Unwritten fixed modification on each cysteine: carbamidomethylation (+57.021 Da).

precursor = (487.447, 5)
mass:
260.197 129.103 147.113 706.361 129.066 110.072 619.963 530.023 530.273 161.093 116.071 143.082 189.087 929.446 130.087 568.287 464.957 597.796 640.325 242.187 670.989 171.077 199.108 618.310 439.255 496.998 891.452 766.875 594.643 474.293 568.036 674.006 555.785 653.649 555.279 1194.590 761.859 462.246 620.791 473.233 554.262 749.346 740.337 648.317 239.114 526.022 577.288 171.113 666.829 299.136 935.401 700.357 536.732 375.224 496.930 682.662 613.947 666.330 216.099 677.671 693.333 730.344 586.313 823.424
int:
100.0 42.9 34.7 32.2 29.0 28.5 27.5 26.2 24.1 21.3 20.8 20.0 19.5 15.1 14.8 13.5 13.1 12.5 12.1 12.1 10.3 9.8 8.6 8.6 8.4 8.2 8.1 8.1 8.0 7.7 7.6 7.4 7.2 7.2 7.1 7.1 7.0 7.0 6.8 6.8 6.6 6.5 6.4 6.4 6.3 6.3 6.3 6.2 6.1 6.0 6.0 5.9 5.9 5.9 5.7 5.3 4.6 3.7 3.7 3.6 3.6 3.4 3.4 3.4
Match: GASTPTHHLSLHSDDSSTKVDIK [99%]
PTMs: none
Calculated monoisotopic mass: 2432.1932 Da
Explained intensity: 57%
Protein match: Cerebral cavernous malformations 2 protein (CCM2, Q9BSQ5)
Measured neutral mass: 2432.199 Da
Marked peaks: imm. H = 110.072 | b2 = 129.066 | y1-H2O = 129.103 | y1-NH3 = 130.087 | y1 = 147.113 | internal-ST-CO = 161.093 | internal-ST-H2O = 171.077 | internal-TP-CO = 171.113 | internal-ST = 189.087 | internal-TP = 199.108 | b3 = 216.099 | internal-TH = 239.114 | y2-H2O = 242.187 | y2 = 260.197 | b4-H2O = 299.136 | y3 = 375.224 | y8(2+) = 439.255 | y4 = 474.293 | internal-PTHHL = 586.313 | y16(3+) = 594.643 | y11(2+) = 597.796 | y17(3+) = 640.325 | y12(2+) = 666.330 | y18(3+) = 674.006 | y19(3+) = 706.361 | y16(2+) = 891.452 | y11 = 1194.590

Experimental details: The specimen is from Homo sapiens. Fragmented by HCD.